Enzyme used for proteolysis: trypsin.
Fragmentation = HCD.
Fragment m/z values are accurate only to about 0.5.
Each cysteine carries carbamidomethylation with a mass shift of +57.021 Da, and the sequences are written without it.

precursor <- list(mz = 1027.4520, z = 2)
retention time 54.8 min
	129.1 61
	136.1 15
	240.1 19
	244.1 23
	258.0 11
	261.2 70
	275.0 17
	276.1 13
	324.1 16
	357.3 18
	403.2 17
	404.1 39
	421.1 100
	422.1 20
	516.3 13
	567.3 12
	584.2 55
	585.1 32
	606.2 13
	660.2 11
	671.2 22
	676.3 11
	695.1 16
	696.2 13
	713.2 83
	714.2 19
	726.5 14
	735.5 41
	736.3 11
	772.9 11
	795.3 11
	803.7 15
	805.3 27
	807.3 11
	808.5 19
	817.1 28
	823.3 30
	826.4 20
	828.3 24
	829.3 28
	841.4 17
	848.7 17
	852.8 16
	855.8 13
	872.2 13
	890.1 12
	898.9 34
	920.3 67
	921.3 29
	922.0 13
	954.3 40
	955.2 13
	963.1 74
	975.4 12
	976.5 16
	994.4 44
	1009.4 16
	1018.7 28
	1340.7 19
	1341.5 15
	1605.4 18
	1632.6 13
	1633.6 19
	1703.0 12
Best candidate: EKVYREDSAFDEYCNK as its M+1 isotope (0.75); else KEVYREDSAFDEYCNK as its M+1 isotope (0.20)
Measured neutral mass: 2052.889 Da (M+1 peak)
Assignments (first sequence):
y2	261.2
y3	421.1
y4	584.2
y5	713.2
y6	828.3
y7	975.4
y9^2	567.3
y13^2	848.7
b2	258.0
b3	357.3
b5	676.3
b6	805.3
b7	920.3
b11	1340.7
b12^2	735.5
b13	1632.6
b15^2	954.3
y1-H2O	129.1
y2-NH3	244.1
y3-H2O	403.2
y3-NH3	404.1
b2-H2O	240.1
immonium Y	136.1
y3+i	422.1
y5+i	714.2
b7+i	921.3
b11+i	1341.5